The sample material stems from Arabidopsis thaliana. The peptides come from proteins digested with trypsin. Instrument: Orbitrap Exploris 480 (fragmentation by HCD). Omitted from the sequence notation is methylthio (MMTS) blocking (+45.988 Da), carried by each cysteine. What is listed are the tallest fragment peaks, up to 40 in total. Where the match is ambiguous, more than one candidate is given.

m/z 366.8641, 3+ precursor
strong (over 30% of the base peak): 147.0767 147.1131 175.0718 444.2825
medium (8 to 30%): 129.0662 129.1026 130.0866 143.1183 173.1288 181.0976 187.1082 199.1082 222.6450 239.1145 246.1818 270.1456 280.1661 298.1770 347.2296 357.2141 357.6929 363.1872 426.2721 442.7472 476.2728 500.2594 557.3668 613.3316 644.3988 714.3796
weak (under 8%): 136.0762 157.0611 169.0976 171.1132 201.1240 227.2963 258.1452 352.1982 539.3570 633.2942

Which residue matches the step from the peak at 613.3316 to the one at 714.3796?
The step is 101.0480; threonine (T) has residue mass 101.0477 and matches it.

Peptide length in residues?
10 residues.

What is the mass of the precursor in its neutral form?
M = (m/z − 1.00728) × 3 = 1097.570 Da.

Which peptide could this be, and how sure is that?
VDGITHLSEK
Match probability: 99%
Other possibilities: none close

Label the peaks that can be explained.
129.10	y1-H2O+
130.09	y1-NH3+
147.11	y1+
187.11	a2+
258.15	y2-H2O+
352.20	ITH internal
357.69	y6++
363.19	y3+
442.75	y8++
476.27	y4+
500.26	y9++
613.33	y5+
714.38	y6+

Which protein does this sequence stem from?
Probable phosphoribosylformylglycinamidine synthase, chloroplastic/mitochondrial (At1g74260, Q9M8D3), residues 1071 to 1080; number of other genes with the same peptide: 4.

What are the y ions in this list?
y1, y3, y4, y5, y6, y8 and y9.

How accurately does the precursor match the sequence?
Since the calculated m/z is 366.8645, the error works out to -1.1 ppm.

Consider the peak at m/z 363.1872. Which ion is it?
m/z 363.1872 = y3+; the last 3 residues (SEK), charge 1+.